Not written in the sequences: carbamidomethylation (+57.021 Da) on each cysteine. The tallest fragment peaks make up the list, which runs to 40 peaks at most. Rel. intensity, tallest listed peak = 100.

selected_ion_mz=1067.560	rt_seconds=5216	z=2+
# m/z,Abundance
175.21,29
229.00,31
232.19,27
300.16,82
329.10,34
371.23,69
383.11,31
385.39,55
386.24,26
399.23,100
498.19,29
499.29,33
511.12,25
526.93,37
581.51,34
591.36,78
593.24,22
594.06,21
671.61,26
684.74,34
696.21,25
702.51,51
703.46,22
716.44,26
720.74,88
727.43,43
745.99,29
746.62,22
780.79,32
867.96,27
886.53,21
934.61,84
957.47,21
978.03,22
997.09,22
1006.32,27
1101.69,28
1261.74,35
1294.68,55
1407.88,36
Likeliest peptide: VEAVVTQICTVTLEPFEAK
Estimated confidence: near certain, 99%
Modifications: only the fixed ones | Chemical formula: C95H156N22O31S | Monoisotopic mass: 2133.1028 Da | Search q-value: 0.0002 | Order taken from the database: V1-E2, T6-Q7, C9-T10, T12-E14, P15-K19
Fragment annotation: 229.00 b2, 300.16 b3, 371.23 a4, 399.23 b4, 498.19 b5, 581.51 b6-H2O, 591.36 y5, 727.43 b7, 934.61 y8, 1101.69 b10, 1294.68 y11, 1407.88 y12

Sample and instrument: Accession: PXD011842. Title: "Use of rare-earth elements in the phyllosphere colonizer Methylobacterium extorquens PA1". Organism of origin: Methylorubrum extorquens PA1. Conditions of this sample: strain: PA1; material: bacterial cells. The digest was prepared with trypsin. The measurements used Orbitrap Fusion as the mass spectrometer and HCD for fragmentation. MS2 resolution: low (0.5 m/z tolerance).